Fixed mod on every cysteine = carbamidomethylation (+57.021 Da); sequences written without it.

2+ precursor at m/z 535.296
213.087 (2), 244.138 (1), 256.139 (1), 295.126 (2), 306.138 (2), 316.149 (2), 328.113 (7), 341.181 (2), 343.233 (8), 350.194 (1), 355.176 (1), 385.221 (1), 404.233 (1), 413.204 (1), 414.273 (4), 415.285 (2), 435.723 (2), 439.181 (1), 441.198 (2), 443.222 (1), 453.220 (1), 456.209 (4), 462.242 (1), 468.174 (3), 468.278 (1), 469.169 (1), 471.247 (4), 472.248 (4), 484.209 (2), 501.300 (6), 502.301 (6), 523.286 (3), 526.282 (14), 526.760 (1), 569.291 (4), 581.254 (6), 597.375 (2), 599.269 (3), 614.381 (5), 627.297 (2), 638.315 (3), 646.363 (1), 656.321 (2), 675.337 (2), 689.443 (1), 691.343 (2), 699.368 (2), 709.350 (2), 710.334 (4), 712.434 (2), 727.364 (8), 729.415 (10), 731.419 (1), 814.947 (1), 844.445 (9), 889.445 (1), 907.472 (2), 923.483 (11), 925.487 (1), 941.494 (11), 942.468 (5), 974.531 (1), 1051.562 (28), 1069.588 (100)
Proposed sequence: KPDDISAPVK
P(correct): 0.99
Mods: none
Chemical formula: C47H80N12O16
Calculated mass: 1068.5815 Da
Share of listed intensity explained: 65%
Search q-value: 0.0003
Protein's organism: Caulobacter vibrioides
Order not shown by the fragments: P8-V9
What each peak is: 316.149 internal-DIS | 328.113 internal-PDD | 341.181 b3+ | 343.233 y3+ | 355.176 b7-H2O++ | 414.273 y4+ | 439.181 b4-NH3+ | 441.198 internal-PDDI | 456.209 b4+ | 462.242 b9++ | 471.247 y9++ | 501.300 y5+ | 569.291 b5+ | 599.269 internal-PDDISA | 614.381 y6+ | 638.315 b6-H2O+ | 656.321 b6+ | 699.368 a7+ | 709.350 b7-H2O+ | 710.334 b7-NH3+ | 727.364 b7+ | 729.415 y7+ | 844.445 y8+ | 923.483 b9+ | 941.494 y9+ | 1069.588 parent+

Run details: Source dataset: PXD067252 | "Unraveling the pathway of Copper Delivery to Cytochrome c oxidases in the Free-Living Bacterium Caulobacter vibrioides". Sampled organism(s): Caulobacter vibrioides NA1000. The protease used was trypsin. Instrument used: timsTOF Pro.